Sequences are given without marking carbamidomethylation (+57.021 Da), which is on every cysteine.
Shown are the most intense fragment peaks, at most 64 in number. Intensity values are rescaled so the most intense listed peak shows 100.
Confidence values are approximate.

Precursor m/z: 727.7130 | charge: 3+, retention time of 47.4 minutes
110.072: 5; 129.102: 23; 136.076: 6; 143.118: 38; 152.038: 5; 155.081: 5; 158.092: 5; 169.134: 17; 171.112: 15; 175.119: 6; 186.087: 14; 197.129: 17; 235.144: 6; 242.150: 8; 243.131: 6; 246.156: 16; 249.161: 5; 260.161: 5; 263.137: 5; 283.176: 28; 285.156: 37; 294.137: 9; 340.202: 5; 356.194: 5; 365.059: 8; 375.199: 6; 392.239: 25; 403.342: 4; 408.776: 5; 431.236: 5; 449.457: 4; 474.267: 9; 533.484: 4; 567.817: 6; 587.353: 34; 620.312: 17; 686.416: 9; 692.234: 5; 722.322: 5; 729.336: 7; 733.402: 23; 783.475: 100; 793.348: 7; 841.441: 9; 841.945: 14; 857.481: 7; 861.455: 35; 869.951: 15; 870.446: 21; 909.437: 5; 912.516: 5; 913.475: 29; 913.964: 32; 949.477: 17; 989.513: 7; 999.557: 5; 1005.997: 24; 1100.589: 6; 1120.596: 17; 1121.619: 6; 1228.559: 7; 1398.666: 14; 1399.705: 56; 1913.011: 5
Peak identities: 175.119 is y1 +R; 246.156 is y2 +A; 375.199 is y3 +E; 474.267 is y4 +V; 587.353 is y5 +L; 686.416 is y6 +V; 783.475 is y7 +P; 392.239 is y7++; 912.516 is y8 +E; 999.557 is y9 +S; 1100.589 is y10 +T; 1399.705 is y13 +PSD; 1398.666 is b14; 158.092 is y1-NH3; 861.455 is b9-H2O; 431.236 is b9-H2O++; 949.477 is b10-NH3; 283.176 is internal GKP
First choice: [Acetyl]-VNANGVGKPSDTSEPVLVEAR - very high, 98%
Modifications: acetylation on the N-terminus
Theoretical neutral mass: 2180.1073 Da
Precursor mass error: +4.5 ppm
Bond coverage: 11 of 20
Neutral mass: 2180.117 Da

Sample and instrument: Species sampled: Homo sapiens. Experimental condition: strain: HCC1937; material: cells; extract: HLA class I bound peptides (immunoprecipitation); method: Q Exactive. Precursors were fragmented using HCD.